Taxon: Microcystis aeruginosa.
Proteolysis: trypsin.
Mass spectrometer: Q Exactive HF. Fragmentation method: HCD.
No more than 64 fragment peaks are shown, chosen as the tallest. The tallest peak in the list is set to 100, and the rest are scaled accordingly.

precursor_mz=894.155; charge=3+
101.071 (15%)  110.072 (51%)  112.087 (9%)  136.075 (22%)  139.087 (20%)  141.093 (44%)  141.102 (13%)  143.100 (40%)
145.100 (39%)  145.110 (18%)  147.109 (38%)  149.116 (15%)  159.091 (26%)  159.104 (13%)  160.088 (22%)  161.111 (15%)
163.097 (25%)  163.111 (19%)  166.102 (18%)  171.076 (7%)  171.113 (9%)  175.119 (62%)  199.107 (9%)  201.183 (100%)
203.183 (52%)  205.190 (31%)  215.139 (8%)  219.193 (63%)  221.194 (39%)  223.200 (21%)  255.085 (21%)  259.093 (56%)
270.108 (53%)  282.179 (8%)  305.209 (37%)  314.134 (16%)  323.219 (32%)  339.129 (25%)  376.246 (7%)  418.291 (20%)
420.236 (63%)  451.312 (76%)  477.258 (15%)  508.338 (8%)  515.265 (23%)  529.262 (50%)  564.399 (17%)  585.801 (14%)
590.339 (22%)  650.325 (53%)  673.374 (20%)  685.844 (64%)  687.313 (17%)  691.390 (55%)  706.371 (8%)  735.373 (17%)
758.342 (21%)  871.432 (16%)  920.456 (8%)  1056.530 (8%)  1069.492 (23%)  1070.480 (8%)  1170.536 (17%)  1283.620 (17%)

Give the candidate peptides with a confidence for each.
(+304.21)-DLTGGGDHLEAVVISGEFAGK(+304.21), 98%

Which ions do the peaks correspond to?
y1 at 451.312 | b11²⁺ at 685.844 | b1 at 420.236 | b4 at 691.390 | b10²⁺ at 650.325 | imm H at 110.072 | b8²⁺ at 529.262 | cleaved tag at 305.209 | b4-H2O at 673.374 | b12²⁺ at 735.373 | b9²⁺ at 585.801 | y2 at 508.338 | b7 at 920.456

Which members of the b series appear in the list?
b1, b4, b7, b8, b9, b10, b11 and b12.

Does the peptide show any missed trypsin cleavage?
No site was missed.